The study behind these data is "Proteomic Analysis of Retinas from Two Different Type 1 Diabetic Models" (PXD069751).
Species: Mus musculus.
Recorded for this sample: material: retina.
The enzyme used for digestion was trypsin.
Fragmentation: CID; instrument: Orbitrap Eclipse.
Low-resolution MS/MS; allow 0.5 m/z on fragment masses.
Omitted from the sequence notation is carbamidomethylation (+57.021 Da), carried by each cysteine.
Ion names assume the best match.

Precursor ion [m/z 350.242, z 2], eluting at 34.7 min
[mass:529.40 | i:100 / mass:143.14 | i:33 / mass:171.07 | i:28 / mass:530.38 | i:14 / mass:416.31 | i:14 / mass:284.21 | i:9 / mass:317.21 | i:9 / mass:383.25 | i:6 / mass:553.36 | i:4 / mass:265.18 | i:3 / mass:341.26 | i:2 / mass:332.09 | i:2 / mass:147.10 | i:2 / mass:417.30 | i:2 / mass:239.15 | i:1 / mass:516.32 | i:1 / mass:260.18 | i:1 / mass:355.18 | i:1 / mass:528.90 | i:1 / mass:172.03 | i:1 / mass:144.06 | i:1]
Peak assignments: 147.10 = y1 +K | 260.18 = y2 +I | 317.21 = y3 +G | 416.31 = y4 +V | 529.40 = y5 +L | 265.18 = y5^2 | 171.07 = b2 +GI | 284.21 = b3 +L | 383.25 = b4 +V | 553.36 = b6 +GI | 143.14 = a2 | 341.26 = parent-18^2 | 417.30 = y4+i | 530.38 = y5+i
Peptide call: GILVGIK
Certainty: almost certain
Close rivals: -
Mods: none
Formula: C33H62N8O8
Calculated mass: 698.4691 Da
Matched intensity: 96%
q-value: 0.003